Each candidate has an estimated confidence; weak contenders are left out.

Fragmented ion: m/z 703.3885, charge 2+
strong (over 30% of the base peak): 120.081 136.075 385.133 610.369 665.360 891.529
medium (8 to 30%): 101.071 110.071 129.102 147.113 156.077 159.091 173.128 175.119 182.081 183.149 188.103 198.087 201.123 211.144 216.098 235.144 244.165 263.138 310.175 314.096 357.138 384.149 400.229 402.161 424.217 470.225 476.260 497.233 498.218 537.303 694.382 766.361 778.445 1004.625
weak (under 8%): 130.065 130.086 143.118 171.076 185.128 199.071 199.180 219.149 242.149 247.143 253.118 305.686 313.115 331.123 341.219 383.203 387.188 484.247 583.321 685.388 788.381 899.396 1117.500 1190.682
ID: QSDAILLGAIGGYK
P(correct): 99%
Competing matches: nothing close
Theoretical neutral mass: 1404.7613 Da | Mass error: +0.8 ppm | Explained intensity: 54% | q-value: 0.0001 | Precursor neutral mass: 1404.762 Da | Order taken from the database: Q1-S2, G8-A9
Peaks accounted for: y1 147.113, y2 310.175, y4 424.217, y5 537.303, y7 665.360, y8 778.445, y9 891.529, y12 1190.682, b2 216.098, b3 331.123, b4 402.161, y1-H2O 129.102, y1-NH3 130.086, b2-H2O 198.087, b2-NH3 199.071, b3-H2O 313.115, b3-NH3 314.096, b4-H2O 384.149, b4-NH3 385.133, b5-H2O 497.233, b5-NH3 498.218, a1 101.071, a2 188.103, parent-H2O^2 694.382, internal-AI 185.128, internal-LGA 242.149, internal-SDAI 387.188, imm Y 136.075

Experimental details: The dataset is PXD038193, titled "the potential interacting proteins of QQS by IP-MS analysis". The sample comes from Arabidopsis thaliana. The sample: material: anthers; time: flower stage 12-15; genotype: QQS overexpression (35S:QQS-Flag); extract: anti-FLAG immunoprecipitation. Proteins were cut into peptides with trypsin. How were the spectra acquired? On LTQ, using HCD.